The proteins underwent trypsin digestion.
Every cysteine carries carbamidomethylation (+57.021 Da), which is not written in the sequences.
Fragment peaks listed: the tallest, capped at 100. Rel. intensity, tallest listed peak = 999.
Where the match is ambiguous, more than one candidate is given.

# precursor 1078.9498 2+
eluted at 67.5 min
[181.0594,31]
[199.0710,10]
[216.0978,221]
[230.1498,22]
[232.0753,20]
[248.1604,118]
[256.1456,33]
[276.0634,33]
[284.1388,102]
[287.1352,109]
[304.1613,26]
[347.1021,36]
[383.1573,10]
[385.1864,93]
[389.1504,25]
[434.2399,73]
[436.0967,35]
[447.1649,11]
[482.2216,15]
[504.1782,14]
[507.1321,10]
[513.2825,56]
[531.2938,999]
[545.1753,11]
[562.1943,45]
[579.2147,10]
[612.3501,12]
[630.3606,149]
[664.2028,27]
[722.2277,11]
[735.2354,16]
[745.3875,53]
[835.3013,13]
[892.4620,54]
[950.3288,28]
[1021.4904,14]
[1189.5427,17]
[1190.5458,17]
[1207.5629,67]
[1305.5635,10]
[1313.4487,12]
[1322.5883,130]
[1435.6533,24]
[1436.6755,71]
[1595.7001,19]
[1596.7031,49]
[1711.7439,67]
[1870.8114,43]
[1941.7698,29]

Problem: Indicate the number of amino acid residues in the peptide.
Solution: It contains 18 residues.

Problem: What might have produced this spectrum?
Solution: SQACDCLDEGEFDVPWTK (99%)

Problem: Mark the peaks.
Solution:
  248.1604 y2+
  434.2399 y3+
  531.2938 y4+
  630.3606 y5+
  745.3875 y6+
  892.4620 y7+
  1021.4904 y8+
  1207.5629 y10+
  1322.5883 y11+
  1435.6533 y12+
  1595.7001 y13+
  216.0978 b2+
  287.1352 b3+
  447.1649 b4+
  562.1943 b5+
  722.2277 b6+
  835.3013 b7+
  950.3288 b8+
  230.1498 y2-H2O+
  513.2825 y4-H2O+
  612.3501 y5-H2O+
  1189.5427 y10-H2O+
  1190.5458 y10-NH3+
  1305.5635 y11-NH3+
  199.0710 b2-NH3+
  232.0753 int. AC
  256.1456 int. PW-CO
  276.0634 int. CD
  284.1388 int. PW
  347.1021 int. ACD
  385.1864 int. PWT
  389.1504 int. DCL
  436.0967 int. CDC
  504.1782 int. DCLD
  507.1321 int. ACDC

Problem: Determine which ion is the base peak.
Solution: m/z 531.2938 is due to y4+, that is, the last 4 residues (PWTK), charge 1+.

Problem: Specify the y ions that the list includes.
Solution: y2, y3, y4, y5, y6, y7, y8, y10, y11, y12 and y13.

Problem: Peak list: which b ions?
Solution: b2, b3, b4, b5, b6, b7 and b8.